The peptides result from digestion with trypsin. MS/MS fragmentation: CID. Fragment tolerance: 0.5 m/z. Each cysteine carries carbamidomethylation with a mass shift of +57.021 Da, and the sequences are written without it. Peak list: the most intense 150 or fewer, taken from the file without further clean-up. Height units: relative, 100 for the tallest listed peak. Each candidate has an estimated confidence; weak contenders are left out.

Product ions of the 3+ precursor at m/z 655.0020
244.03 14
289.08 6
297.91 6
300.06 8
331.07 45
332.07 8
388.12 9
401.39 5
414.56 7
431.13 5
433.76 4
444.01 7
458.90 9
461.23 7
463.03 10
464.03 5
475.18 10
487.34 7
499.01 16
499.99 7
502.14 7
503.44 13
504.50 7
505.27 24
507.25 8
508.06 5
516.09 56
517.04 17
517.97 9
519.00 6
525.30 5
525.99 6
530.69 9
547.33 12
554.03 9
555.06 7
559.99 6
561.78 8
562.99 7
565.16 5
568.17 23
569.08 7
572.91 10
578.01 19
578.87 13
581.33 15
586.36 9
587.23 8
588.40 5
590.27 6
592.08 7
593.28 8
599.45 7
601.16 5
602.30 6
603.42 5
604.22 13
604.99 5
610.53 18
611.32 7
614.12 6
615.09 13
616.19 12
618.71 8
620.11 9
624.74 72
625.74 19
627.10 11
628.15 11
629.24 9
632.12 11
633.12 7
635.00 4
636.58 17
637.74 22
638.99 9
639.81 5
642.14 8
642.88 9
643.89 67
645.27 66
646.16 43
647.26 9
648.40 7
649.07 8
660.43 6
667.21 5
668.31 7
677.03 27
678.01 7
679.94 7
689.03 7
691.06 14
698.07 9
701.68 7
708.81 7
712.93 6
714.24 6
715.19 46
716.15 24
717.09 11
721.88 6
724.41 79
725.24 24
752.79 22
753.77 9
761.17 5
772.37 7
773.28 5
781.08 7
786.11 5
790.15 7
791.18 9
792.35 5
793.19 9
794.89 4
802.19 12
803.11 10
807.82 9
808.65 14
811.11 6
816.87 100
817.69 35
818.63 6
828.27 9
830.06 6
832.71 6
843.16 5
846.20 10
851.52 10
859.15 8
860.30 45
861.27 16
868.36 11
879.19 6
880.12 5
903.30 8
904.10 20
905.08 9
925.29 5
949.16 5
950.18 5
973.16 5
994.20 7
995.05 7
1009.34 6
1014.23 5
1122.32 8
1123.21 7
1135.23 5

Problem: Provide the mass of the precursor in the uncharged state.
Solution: M = (m/z − 1.00728) × 3 = 1961.984 Da.

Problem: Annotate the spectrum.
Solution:
244.03 → y2
331.07 → y3
516.09 → y5
643.89 → y6
715.19 → y7
828.27 → y8
581.33 → y11²⁺
637.74 → y12²⁺
802.19 → b7
475.18 → b8²⁺
568.17 → b10²⁺
624.74 → b11²⁺
724.41 → b13²⁺
752.79 → b14²⁺
816.87 → b15²⁺
860.30 → b16²⁺
649.07 → parent-H2O³⁺
517.04 → y5 iso1
716.15 → y7 iso1

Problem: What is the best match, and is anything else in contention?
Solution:
1. YDKNPALFGELAQGQSPK (prob. 99%)

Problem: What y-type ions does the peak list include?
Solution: y2, y3, y5, y6, y7, y8, y11 and y12.

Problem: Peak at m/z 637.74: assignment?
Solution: Ion: y12²⁺. m/z: 637.74. Corresponds to the last 12 residues (LFGELAQGQSPK), charge 2+.